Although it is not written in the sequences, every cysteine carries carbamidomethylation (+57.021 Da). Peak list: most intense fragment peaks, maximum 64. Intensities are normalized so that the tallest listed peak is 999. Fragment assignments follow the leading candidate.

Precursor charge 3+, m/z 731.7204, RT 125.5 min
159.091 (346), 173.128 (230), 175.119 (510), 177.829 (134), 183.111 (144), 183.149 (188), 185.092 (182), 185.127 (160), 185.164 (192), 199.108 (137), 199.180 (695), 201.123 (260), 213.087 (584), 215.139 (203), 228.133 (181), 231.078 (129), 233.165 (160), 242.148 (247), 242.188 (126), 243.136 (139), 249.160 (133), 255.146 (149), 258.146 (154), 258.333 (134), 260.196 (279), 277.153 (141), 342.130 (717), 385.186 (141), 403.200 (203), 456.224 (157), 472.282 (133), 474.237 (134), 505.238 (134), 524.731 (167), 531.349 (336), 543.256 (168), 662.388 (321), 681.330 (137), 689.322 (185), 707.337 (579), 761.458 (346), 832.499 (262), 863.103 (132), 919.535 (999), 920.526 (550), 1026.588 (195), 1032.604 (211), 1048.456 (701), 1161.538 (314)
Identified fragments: 260.20 (y2), 531.35 (y5), 662.39 (y6), 761.46 (y7), 832.50 (y8), 1032.60 (y10), 505.24 (b5), 707.34 (b7), 1048.46 (b10), 524.73 (b10 2+), 1161.54 (b11), 681.33 (b13 2+), 689.32 (b7-H2O), 258.15 (internal SAV), 342.13 (internal PDE), 403.20 (internal AVMT)
Proposed sequence: GGFKDTTPDELLSAVMTAVLK 99%
Modifications: none | Chemical formula: C97H161N23O32S | Mass error: -0.2 ppm | Bonds covered: 9 of 20 | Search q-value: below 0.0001 | From protein: 3-ketoacyl-CoA thiolase, peroxisomal (ACAA1, P09110) | Residues: 54-74 | Protein's organism: Homo sapiens | Residues whose order the peaks leave open: G1-D5, P8-E10, L12-S13, T17-V19, L20-K21

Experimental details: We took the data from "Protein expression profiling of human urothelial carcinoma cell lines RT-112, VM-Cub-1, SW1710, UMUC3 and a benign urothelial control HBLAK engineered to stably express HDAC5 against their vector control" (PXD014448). Material from Homo sapiens was analysed. Conditions of this sample: strain: UM-UC-3; material: cultured cells; genotype: empty vector control; health: urothelial carcinoma; medium: DMEM GlutaMAX with 10% fetal calf serum. The peptides come from proteins digested with trypsin. Instrument used: Q Exactive. Fragmentation used: HCD.